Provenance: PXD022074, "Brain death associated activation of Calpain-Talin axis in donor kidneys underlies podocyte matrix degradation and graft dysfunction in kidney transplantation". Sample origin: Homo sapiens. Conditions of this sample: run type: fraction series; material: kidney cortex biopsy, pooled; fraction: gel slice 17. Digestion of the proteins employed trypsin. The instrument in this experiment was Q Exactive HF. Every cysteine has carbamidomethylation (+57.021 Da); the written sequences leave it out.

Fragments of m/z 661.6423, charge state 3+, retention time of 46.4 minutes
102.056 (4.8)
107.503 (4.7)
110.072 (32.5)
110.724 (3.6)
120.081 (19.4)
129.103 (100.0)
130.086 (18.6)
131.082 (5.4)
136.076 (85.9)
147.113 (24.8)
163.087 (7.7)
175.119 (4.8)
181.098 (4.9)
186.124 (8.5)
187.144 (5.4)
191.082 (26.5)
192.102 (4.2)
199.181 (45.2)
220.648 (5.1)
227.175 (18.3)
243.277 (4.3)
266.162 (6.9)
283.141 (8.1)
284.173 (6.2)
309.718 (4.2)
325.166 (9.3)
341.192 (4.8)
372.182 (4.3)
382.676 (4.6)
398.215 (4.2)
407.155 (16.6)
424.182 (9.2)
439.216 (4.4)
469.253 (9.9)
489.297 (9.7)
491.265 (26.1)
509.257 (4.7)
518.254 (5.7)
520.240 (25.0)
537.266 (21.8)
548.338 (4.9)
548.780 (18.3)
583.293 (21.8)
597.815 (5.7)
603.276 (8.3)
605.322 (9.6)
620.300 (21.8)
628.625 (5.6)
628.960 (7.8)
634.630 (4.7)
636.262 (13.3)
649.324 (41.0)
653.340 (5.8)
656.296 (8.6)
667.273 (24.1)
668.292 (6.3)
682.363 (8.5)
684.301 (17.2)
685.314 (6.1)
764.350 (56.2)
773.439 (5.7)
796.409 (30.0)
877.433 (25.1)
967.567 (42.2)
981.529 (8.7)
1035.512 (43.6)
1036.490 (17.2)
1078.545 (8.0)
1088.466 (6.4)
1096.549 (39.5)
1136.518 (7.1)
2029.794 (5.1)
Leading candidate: KGTDIM[+15.9949]YTGTLDCWRK + a sodium ion in place of a proton (+21.982 Da) (site open)
Posterior probability: 90%
Measured neutral mass: 1981.905 Da
Labelled peaks:
m/z 129.10: y1-H2O
m/z 130.09: y1-NH3
m/z 136.08: imm Y
m/z 147.11: y1
m/z 186.12: b2
m/z 325.17: y4++
m/z 382.68: y5++
m/z 407.16: b4-NH3
m/z 424.18: b4
m/z 439.22: y6++
m/z 489.30: y3
m/z 509.26: y8-H2O++
m/z 518.25: y8++
m/z 520.24: b5-NH3
m/z 537.27: b5
m/z 620.30: b6-CH4SO
m/z 649.32: y4
m/z 667.27: b6-NH3
m/z 684.30: b6
m/z 764.35: y5
m/z 877.43: y6
m/z 1035.51: y8
m/z 1088.47: b10-H2O